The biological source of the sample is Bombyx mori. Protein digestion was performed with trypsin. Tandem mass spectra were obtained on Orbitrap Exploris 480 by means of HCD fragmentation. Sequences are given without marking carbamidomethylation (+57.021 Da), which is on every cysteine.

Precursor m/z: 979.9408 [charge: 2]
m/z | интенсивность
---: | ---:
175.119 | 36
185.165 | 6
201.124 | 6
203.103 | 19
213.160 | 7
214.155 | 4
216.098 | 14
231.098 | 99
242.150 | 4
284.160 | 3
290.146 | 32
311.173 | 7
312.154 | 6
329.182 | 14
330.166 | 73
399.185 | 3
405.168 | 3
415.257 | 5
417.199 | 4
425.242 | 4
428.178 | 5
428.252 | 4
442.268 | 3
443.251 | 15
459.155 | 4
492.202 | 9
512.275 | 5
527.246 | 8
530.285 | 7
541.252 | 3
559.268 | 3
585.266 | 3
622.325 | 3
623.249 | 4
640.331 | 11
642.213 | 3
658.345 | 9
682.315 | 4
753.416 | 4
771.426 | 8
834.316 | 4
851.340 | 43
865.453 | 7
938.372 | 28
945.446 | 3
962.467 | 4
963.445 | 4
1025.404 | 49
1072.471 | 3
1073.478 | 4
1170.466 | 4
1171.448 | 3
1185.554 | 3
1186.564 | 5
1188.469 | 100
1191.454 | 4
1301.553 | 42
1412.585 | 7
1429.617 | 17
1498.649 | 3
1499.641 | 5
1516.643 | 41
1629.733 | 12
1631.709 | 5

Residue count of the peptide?
Residues: 17.

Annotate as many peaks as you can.
175.119 (y1), 290.146 (y2), 492.202 (y4), 623.249 (y5), 851.340 (y7), 938.372 (y8), 1025.404 (y9), 1188.469 (y10), 1301.553 (y11), 1429.617 (y12), 1516.643 (y13), 1629.733 (y14), 231.098 (b2), 330.166 (b3), 443.251 (b4), 530.285 (b5), 658.345 (b6), 771.426 (b7), 834.316 (y7-17), 1170.466 (y10-18), 1171.448 (y10-17), 1412.585 (y12-17), 312.154 (b3-18), 425.242 (b4-18), 512.275 (b5-18), 640.331 (b6-18), 753.416 (b7-18), 203.103 (a2), 415.257 (a4), 185.165 (internal-VL-28), 201.124 (internal-LS), 213.160 (internal-VL), 214.155 (internal-QI-28), 216.098 (internal-SQ), 242.150 (internal-QI), 311.173 (internal-LSQ-18), 329.182 (internal-LSQ), 428.252 (internal-VLSQ), 442.268 (internal-LSQI)

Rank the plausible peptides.
TEVLSQIYSSPMMSDDR 90%

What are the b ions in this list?
b2, b3, b4, b5, b6 and b7.

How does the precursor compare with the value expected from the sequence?
The deviation from the calculated m/z of 979.9453 is -4.6 ppm.

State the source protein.
Uncharacterized protein (A0A8R1WG48), residues 674 to 690.

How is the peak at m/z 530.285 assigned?
Peak at m/z 530.285, assigned b5: the first 5 residues (TEVLS), charge 1+.